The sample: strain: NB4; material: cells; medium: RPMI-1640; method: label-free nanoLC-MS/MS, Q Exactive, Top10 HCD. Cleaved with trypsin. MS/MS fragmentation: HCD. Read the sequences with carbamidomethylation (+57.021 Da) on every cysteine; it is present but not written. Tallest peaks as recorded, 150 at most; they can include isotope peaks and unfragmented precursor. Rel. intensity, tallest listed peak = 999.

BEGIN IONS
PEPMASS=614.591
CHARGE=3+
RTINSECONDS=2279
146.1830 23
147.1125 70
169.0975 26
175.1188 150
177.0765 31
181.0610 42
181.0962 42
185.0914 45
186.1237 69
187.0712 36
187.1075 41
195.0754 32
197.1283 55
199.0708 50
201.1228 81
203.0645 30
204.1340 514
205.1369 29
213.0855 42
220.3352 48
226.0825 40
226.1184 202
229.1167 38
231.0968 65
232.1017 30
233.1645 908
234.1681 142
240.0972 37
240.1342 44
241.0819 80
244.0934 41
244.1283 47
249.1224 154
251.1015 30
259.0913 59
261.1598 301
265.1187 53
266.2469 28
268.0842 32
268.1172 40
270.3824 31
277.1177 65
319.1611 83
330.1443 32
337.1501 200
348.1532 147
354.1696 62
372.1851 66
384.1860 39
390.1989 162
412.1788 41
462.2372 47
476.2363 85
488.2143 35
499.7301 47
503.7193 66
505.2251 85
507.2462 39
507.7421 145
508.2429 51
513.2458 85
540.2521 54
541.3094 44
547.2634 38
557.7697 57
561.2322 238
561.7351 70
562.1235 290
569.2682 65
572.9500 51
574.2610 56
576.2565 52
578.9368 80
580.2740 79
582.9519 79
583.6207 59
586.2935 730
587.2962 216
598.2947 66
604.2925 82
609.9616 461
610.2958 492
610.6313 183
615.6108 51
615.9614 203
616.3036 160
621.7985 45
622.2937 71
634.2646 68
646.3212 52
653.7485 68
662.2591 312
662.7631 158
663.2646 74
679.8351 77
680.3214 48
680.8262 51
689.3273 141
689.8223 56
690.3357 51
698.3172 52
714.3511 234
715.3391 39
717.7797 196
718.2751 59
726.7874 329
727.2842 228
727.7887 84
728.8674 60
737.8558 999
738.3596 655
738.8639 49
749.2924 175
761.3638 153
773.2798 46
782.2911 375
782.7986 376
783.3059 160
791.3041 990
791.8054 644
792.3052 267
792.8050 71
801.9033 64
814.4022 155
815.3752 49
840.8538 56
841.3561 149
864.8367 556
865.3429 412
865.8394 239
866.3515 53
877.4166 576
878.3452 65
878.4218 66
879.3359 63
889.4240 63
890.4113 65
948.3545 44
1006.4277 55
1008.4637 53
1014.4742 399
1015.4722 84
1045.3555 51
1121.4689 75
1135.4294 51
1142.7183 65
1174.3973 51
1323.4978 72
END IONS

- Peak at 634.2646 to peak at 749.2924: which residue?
  Gap 115.0278: aspartate (D), residue mass 115.0269.

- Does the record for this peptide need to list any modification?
  The answer is no.

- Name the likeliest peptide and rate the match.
  LFEESDDKEDEDADGK (0.99)

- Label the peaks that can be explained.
  y1 = 147.1125; y2-H2O = 186.1237; int. DA = 187.0712; y2-NH3 = 187.1075; int. SD = 203.0645; y2 = 204.1340; y2 13C = 205.1369; int. EE-CO = 231.0968; a2 = 233.1645; a2 13C = 234.1681; int. EE-H2O = 241.0819; int. ADG = 244.0934; int. DK = 244.1283; int. FE-CO = 249.1224; int. EE = 259.0913; b2 = 261.1598; int. FE = 277.1177; y3 = 319.1611; y4-H2O = 372.1851; b3 = 390.1989; y9^2 = 503.7193; y5 = 505.2251; y10^2 = 561.2322; y10^2 13C = 561.7351; y6 = 634.2646; y12-NH3^2 = 653.7485; y12^2 = 662.2591; y12^2 13C = 662.7631; y12^2 13C2 = 663.2646; b12-H2O^2 = 717.7797; b12-H2O^2 13C = 718.2751; b12^2 = 726.7874; b12^2 13C = 727.2842; b12^2 13C2 = 727.7887; y7 = 749.2924; y14-H2O^2 = 782.2911; y14-H2O^2 13C = 782.7986; y14-H2O^2 13C2 = 783.3059; y14^2 = 791.3041; y14^2 13C = 791.8054; y14^2 13C2 = 792.3052; y14^2 13C3 = 792.8050; y15^2 = 864.8367; y15^2 13C = 865.3429; y15^2 13C2 = 865.8394; y8 = 878.3452; y9 = 1006.4277; y10 = 1121.4689

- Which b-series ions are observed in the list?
  b2, b3 and b12.

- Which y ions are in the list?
  y1, y2, y3, y5, y6, y7, y8, y9, y10, y12, y14 and y15.

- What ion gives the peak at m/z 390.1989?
  What appears at m/z 390.1989 is b3, namely the first 3 residues (LFE), charge 1+.